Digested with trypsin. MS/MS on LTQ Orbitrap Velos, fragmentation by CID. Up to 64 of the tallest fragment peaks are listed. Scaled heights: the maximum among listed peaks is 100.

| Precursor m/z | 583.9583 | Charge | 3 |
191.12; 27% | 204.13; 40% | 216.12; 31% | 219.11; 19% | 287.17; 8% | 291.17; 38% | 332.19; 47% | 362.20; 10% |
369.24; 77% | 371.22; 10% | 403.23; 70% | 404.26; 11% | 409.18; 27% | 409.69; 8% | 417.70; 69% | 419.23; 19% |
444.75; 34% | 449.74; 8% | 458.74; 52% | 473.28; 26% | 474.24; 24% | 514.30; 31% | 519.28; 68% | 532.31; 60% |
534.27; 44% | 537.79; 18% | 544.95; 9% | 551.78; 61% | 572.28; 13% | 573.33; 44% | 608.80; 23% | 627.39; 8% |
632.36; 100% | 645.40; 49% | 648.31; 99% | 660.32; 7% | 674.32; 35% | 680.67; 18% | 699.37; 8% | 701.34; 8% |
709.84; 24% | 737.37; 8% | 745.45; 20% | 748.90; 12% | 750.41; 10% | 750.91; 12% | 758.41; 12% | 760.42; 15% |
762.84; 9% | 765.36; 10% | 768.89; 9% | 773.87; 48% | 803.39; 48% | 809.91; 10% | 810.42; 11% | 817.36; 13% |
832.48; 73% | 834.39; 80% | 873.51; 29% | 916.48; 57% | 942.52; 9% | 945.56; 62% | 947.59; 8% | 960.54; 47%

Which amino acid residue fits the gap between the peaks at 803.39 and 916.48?
The distance between the peaks is 113.09, which fits the residue mass of leucine or isoleucine (L/I), 113.08.

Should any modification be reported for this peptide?
None to report.

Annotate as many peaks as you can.
* 204.13 = y2+
* 332.19 = y3+
* 403.23 = y4+
* 534.27 = y5+
* 648.31 = y6+
* 834.39 = y7+
* 417.70 = y7++
* 474.24 = y8++
* 809.91 = y14++
* 803.39 = b7+
* 916.48 = b8+
* 458.74 = b8++
* 551.78 = b9++
* 608.80 = b10++
* 674.32 = b11++
* 709.84 = b12++
* 773.87 = b13++
* 817.36 = y7-NH3+
* 409.18 = y7-NH3++
* 449.74 = b8-H2O++
* 765.36 = b13-NH3++

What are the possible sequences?
MDKIVSEIWNMAQGK (confidence 99%)

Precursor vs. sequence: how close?
The m/z calculates to 583.9603, so the error is -3.4 ppm.

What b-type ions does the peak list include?
b7, b8, b9, b10, b11, b12 and b13.

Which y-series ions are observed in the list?
y2, y3, y4, y5, y6, y7, y8 and y14.

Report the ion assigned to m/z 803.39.
The ion b7+ gives the peak at m/z 803.39; it corresponds to the first 7 residues (MDKIVSE), charge 1+.